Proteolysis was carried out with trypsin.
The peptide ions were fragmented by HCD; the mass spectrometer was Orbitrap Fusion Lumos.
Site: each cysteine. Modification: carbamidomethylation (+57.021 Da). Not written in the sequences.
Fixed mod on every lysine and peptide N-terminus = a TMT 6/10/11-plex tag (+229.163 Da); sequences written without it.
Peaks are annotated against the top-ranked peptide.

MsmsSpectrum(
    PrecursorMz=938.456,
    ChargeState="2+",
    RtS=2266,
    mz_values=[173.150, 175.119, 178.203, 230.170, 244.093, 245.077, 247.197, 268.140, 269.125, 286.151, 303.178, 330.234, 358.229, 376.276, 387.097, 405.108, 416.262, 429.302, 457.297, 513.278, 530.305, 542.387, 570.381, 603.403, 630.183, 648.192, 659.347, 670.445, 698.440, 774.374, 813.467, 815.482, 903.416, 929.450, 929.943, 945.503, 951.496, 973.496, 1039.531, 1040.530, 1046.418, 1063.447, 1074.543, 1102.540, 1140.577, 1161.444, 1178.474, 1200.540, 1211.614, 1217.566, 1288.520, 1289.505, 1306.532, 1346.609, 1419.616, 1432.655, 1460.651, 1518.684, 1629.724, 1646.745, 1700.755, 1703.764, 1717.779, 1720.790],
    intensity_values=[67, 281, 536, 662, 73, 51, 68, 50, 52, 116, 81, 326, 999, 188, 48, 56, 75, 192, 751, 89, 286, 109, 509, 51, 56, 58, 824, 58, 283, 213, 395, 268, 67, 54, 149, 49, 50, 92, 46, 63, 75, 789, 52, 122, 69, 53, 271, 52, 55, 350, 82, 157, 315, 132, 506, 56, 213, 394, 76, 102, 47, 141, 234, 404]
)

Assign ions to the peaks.
175.119 = y1, 230.170 = tag ion, 244.093 = QD internal, 245.077 = ED internal, 286.151 = y2-NH3, 303.178 = y2, 330.234 = a1, 358.229 = b1, 387.097 = DCE-H2O internal, 405.108 = DCE internal, 416.262 = y3, 429.302 = a2, 457.297 = b2, 513.278 = y4-NH3, 530.305 = y4, 542.387 = a3, 570.381 = b3, 659.347 = y5, 670.445 = a4, 698.440 = b4, 774.374 = y6, 813.467 = b5, 903.416 = y7, 929.450 = p-H2O 2+, 929.943 = p-NH3 2+, 945.503 = a6, 973.496 = b6, 1046.418 = y8-NH3, 1063.447 = y8, 1074.543 = a7, 1102.540 = b7, 1161.444 = y9-NH3, 1178.474 = y9, 1200.540 = b8-NH3, 1217.566 = b8, 1288.520 = y10-H2O, 1289.505 = y10-NH3, 1306.532 = y10, 1346.609 = b9, 1419.616 = y11, 1432.655 = a10, 1460.651 = b10, 1518.684 = y12

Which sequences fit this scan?
QVIQDCEDENIQR
Reliability: 0.99

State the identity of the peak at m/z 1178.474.
Ion: y9. m/z: 1178.474. Corresponds to the last 9 residues (DCEDENIQR), charge 1+.